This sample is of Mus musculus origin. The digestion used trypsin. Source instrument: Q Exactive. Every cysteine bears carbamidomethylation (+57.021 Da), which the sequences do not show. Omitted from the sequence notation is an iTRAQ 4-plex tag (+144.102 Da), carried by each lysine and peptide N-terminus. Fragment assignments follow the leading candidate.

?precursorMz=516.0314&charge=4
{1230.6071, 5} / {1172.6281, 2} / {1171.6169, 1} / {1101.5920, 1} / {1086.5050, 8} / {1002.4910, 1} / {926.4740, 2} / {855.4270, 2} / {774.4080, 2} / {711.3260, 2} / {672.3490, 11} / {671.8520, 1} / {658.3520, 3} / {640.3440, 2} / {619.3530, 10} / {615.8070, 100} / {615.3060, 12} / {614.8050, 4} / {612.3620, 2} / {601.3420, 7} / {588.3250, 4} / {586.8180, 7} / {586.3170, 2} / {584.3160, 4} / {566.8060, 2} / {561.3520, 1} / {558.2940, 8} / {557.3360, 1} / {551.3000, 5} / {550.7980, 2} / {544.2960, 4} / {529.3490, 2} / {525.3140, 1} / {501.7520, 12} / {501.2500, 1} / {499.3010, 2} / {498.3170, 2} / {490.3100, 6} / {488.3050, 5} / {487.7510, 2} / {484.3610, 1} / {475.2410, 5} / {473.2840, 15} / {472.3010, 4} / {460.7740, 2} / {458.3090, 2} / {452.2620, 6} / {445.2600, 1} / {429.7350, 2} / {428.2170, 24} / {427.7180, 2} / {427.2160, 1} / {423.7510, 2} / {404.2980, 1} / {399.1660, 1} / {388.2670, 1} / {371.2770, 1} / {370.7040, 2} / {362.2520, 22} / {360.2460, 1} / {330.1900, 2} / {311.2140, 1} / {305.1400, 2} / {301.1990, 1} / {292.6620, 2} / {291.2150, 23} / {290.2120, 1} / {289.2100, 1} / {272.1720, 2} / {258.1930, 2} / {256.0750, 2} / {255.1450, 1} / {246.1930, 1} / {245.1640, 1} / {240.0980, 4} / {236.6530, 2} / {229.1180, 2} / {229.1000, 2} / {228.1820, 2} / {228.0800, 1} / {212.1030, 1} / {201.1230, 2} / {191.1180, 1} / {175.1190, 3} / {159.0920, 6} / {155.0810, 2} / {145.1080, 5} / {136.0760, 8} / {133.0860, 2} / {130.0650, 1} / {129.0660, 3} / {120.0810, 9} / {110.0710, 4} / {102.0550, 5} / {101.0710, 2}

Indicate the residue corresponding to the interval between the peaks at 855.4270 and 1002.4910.
The separation is 147.0640, consistent with phenylalanine (F) at residue mass 147.0684.

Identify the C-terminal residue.
The residue is lysine (K).

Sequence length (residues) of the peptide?
It has 13 residues.

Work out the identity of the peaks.
y1 291.2150; y2 362.2520; y3 490.3100; y4 619.3530; b1 305.1400; b3++ 370.7040; b4 855.4270; b4++ 428.2170; b5 1002.4910; b5++ 501.7520; b6++ 558.2940; b7 1230.6071; b7++ 615.8070; b8++ 672.3490; y3-H2O 472.3010; y3-NH3 473.2840; y4-H2O 601.3420; int. LD-CO 201.1230; int. LD 229.1180; imm Q 101.0710; imm E 102.0550; imm F 120.0810; imm Y 136.0760; intact tag 145.1080

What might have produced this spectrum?
1. CYKDFLDLVEQAK	very high, 99%

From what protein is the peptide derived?
Sperm-associated microtubule inner protein 5 (Spmip5, Q9CQT6), residues 133 to 145.

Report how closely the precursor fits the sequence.
The deviation from the calculated m/z of 516.0317 is -0.6 ppm.

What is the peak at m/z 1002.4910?
What appears at m/z 1002.4910 is b5, namely the first 5 residues (CYKDF), charge 1+.